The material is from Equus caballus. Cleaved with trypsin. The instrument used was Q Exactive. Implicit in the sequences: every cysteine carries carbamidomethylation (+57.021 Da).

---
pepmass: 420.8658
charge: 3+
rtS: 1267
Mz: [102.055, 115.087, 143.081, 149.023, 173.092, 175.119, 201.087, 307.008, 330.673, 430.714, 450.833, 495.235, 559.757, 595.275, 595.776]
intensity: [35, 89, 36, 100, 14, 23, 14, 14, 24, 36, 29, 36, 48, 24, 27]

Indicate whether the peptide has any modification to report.
No, none to report.

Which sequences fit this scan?
AAEEAEEARER
Chance of being right: 99%
Other contenders: n/a

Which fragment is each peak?
y1 = 175.119; y5(2+) = 330.673; y7(2+) = 430.714; y8(2+) = 495.235; y9(2+) = 559.757; y10(2+) = 595.275; b2 = 143.081; a2 = 115.087; internal AE-CO = 173.092; internal AE = 201.087; immonium E = 102.055; y10(2+) M+1 = 595.776

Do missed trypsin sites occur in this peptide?
The enzyme failed to cut after R9, giving a count of 1.

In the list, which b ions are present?
b2.